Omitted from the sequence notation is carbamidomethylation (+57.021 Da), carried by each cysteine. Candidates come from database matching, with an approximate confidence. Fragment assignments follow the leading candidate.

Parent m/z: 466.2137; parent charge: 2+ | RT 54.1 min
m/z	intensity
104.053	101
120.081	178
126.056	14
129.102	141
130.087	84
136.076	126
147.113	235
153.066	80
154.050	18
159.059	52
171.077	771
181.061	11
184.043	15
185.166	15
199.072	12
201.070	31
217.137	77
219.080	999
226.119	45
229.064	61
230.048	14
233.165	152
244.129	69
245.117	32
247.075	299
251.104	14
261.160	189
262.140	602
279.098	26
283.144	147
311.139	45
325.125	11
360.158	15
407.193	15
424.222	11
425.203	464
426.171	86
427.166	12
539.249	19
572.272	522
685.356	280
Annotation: y1 +K (147.113), y2 +D (262.140), y3 +Y (425.203), y4 +F (572.272), y5 +I (685.356), b2 +DM (247.075), b3 +I (360.158), y1-H2O (129.102), y1-NH3 (130.087), y2-H2O (244.129), y2-NH3 (245.117), y3-H2O (407.193), b2-H2O (229.064), a2 (219.080), int IF-CO (233.165), int YD-CO (251.104), int IF (261.160), int YD (279.098), int FY-CO (283.144), int FY (311.139), int IFY (424.222), int IFYD (539.249), imm M (104.053), imm F (120.081), imm Y (136.076)
Interpretation: DMIFYDK [0.99]
Modifications: none
Formula: C43H62N8O13S
Theoretical neutral mass: 930.4157 Da
Share of listed intensity explained: 79%
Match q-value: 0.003
Observed mass: 930.413 Da
Stretches of unproven order: D1-M2

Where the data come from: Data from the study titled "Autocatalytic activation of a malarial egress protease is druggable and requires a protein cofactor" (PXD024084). The specimen is from Plasmodium falciparum 3D7. The sample: material: schizonts (in human erythrocytes); extract: anti-HA immunoprecipitate, SDS-PAGE gel band; fraction: gel band J. The peptides come from proteins digested with trypsin. Fragmentation by HCD; spectra measured on Orbitrap Fusion Lumos.